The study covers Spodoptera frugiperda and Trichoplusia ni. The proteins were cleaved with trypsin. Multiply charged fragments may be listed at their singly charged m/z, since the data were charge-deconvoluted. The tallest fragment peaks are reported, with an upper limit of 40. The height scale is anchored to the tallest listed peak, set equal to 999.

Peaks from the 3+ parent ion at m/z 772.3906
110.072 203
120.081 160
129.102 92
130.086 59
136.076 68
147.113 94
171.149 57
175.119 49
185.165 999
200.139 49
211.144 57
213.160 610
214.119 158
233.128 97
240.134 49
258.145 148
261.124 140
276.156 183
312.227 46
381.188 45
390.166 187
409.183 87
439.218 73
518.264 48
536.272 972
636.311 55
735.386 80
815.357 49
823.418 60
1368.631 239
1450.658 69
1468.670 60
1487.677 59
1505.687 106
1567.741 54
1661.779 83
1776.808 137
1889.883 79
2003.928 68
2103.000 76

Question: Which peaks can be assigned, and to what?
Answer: 147.113 = y1 +K | 276.156 = y2 +E | 439.218 = y3 +Y | 536.272 = y4 +P | 823.418 = y7 +STV | 1368.631 = y12 | 1505.687 = y13 +H | 1661.779 = y15 +GV | 2003.928 = y18 +DLN | 2103.000 = y19 +V | 213.160 = b2 +LV | 312.227 = b3 +V | 129.102 = y1-H2O | 130.086 = y1-NH3 | 258.145 = y2-H2O | 518.264 = y4-H2O | 1487.677 = y13-H2O | 185.165 = a2 | 233.128 = int. PY-CO | 261.124 = int. PY | 390.166 = int. PYE | 110.072 = H immonium | 120.081 = F immonium | 136.076 = Y immonium

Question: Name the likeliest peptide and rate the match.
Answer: LVVDLNGVHPDDAFSTVPYEK (0.99)

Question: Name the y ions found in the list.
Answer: y1, y2, y3, y4, y7, y12, y13, y15, y18 and y19.

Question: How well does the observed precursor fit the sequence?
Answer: The error is +0.8 ppm relative to the theoretical m/z of 772.3900.